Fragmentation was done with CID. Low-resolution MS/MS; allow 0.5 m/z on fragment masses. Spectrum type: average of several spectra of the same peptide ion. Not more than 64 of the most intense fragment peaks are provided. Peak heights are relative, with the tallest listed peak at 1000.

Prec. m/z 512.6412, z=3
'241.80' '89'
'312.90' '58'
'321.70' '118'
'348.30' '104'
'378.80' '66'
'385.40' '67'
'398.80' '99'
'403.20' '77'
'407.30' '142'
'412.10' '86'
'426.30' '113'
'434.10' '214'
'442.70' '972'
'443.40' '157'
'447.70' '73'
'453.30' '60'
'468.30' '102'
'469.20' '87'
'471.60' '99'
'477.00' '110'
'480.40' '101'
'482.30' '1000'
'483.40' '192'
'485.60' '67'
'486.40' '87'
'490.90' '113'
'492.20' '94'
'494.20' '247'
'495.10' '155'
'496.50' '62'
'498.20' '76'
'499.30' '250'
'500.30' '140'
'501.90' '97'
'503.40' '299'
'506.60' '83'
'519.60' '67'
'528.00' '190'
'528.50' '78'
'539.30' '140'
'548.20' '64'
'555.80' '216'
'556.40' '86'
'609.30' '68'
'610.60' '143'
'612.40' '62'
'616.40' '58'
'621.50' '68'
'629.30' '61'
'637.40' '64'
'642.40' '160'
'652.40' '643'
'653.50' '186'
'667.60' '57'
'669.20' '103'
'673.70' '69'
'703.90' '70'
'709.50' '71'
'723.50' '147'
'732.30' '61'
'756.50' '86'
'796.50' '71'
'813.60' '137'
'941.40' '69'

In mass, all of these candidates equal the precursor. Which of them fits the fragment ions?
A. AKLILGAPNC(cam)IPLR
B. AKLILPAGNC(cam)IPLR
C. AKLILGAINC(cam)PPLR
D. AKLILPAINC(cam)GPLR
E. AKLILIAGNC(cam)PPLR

E (AKLILIAGNC(cam)PPLR). b and y ions matched: 11 for A, 10 for B, 17 for C, 11 for D and 21 for E.

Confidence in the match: 0.99
Ions assigned: [(385.40, "y(3)"), (482.30, "y(4)"), (241.80, "y(4)++"), (642.40, "y(5)"), (321.70, "y(5)++"), (756.50, "y(6)"), (378.80, "y(6)++"), (407.30, "y(7)++"), (442.70, "y(8)++"), (499.30, "y(9)++"), (555.80, "y(10)++"), (612.40, "y(11)++"), (669.20, "y(12)++"), (426.30, "b(4)"), (539.30, "b(5)"), (652.40, "b(6)"), (723.50, "b(7)"), (447.70, "b(9)++"), (528.00, "b(10)++"), (483.40, "y(4) 13C"), (653.50, "b(6) 13C")]